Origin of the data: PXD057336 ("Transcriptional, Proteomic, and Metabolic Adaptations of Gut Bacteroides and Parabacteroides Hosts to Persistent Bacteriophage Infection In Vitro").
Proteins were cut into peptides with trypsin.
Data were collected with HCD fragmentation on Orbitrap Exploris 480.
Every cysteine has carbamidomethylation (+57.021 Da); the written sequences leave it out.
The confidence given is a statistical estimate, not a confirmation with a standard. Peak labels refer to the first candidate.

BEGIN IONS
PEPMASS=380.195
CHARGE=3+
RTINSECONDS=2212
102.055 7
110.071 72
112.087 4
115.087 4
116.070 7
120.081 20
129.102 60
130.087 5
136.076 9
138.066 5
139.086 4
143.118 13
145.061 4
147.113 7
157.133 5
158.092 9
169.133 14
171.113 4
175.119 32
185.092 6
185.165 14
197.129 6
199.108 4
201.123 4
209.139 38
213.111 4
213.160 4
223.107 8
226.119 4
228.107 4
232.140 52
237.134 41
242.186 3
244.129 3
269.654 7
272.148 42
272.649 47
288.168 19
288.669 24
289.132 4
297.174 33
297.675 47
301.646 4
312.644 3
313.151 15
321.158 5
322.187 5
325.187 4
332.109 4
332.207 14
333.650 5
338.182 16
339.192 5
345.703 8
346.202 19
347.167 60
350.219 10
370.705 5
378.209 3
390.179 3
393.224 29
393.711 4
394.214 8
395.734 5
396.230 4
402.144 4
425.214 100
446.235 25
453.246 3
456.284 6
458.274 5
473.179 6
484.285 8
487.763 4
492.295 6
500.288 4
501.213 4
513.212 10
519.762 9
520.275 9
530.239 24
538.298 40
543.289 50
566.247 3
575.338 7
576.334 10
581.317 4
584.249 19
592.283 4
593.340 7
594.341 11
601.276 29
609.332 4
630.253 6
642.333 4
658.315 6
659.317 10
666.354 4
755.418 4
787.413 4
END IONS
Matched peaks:
* 425.214 = y3
* 538.298 = y4
* 175.119 = y1
* 601.276 = b6
* 530.239 = b5
* 584.249 = b6-NH3
* 338.182 = y2
* 313.151 = internal PSGA
* 513.212 = b5-NH3
* 158.092 = y1-NH3
* 136.076 = imm(Y)
* 269.654 = y4^2+
* 321.158 = y2-NH3
* 289.132 = b2
* 666.354 = y6
* 213.111 = y3^2+
* 402.144 = internal CPSG
* 228.107 = b4-H2O^2+
* 609.332 = y5
* 112.087 = imm(R-NH3)
Candidate peptides:
  KCPSGALSYR (confidence 99%)
Formula: C48H79N15O15S; Monoisotopic mass: 1137.5601 Da; Explained intensity: 25%; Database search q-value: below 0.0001; Neutral mass: 1137.563 Da; Residues whose order the peaks leave open: K1-C2, P3-S4